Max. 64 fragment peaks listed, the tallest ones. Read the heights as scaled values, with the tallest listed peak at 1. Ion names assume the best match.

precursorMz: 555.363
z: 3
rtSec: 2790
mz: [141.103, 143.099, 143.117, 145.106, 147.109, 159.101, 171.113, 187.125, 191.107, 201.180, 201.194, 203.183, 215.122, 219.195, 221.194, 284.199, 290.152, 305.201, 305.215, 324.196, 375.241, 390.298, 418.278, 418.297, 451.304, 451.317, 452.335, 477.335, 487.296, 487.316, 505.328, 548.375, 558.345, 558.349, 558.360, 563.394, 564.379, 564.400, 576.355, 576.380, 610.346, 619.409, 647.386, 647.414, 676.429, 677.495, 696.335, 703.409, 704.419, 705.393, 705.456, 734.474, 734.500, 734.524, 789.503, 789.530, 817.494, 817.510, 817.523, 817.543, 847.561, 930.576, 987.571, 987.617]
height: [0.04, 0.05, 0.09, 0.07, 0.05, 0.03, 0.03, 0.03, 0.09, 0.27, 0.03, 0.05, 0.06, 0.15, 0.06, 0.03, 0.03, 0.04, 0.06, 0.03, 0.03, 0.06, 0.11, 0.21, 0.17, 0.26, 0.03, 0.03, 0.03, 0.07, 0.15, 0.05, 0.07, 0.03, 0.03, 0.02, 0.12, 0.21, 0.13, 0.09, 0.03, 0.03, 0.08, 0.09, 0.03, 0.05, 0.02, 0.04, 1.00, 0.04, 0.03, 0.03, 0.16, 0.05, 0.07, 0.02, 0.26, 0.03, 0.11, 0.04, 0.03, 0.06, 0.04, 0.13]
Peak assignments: 143.117 is internal GI-CO | 171.113 is internal GI | 284.199 is internal GIL | 390.298 is a(1) | 418.297 is b(1) | 451.317 is y(1) | 477.335 is a(2) | 487.316 is b(2)-H2O | 505.328 is b(2) | 548.375 is a(3) | 558.360 is b(3)-H2O | 564.400 is y(2) | 576.355 is b(3) | 619.409 is a(4) | 647.414 is b(4) | 676.429 is a(5) | 677.495 is y(3) | 704.419 is b(5) | 734.500 is y(4) | 817.510 is b(6) | 930.576 is b(7) | 987.617 is b(8)
Rank 1: [iTRAQ8plex]-LSAAGILGILK[iTRAQ8plex]
Chance of being right: 99%
Modified residues: an iTRAQ 8-plex tag on the N-terminus and an iTRAQ 8-plex tag on K11
Elemental formula: C63[13C]14H138N18[15N]2O19
Calculated monoisotopic mass: 1663.0858 Da
Backbone bonds with an ion: 10 of 10
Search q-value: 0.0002
Observed mass: 1663.067 Da

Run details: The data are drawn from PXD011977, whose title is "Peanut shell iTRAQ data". The sample was sourced from Arachis hypogaea. Protease for the digest: trypsin. Instrument = TripleTOF 5600.